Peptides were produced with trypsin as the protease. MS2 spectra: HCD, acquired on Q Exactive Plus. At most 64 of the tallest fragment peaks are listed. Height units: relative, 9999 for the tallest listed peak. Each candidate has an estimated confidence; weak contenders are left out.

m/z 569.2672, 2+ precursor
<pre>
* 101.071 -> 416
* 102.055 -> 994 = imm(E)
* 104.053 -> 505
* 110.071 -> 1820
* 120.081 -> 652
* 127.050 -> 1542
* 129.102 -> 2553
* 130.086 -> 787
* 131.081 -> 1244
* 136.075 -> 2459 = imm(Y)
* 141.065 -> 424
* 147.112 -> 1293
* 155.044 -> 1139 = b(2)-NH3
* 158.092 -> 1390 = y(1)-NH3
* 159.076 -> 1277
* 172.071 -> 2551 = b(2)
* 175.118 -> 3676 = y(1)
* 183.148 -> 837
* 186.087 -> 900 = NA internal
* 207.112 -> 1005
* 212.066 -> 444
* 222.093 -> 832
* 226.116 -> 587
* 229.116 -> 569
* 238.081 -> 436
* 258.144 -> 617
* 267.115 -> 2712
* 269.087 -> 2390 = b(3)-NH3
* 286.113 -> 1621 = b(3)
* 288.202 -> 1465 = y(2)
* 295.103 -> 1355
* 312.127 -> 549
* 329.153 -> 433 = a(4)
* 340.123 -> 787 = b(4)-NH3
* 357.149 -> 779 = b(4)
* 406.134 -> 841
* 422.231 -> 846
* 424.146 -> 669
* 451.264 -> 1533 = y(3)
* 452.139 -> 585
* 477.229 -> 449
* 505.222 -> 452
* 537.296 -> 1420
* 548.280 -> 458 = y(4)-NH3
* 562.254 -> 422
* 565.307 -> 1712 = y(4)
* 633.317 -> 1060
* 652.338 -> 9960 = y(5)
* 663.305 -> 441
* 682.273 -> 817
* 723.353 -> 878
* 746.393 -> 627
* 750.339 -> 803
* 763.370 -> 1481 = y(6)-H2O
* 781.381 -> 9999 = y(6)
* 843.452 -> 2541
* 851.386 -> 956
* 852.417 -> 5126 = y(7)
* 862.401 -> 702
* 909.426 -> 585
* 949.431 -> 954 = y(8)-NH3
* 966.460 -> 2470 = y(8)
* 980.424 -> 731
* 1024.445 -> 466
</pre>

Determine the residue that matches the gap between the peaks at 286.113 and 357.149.
The residue mass of alanine (A) is 71.037, which matches the gap of 71.036.

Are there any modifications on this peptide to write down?
No, there is none to report.

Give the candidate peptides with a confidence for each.
GNNAESNYIR (prob. 99%)

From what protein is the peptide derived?
RNA polymerase sigma-54 factor (VC_2529, Q9KP49), residues 321 to 330.

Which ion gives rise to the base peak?
m/z 781.381 is identified as y(6), representing the last 6 residues (ESNYIR), charge 1+.

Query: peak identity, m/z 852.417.
Ion y(7) is the peak at m/z 852.417: the last 7 residues (AESNYIR), charge 1+.

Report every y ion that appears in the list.
y1, y2, y3, y4, y5, y6, y7 and y8.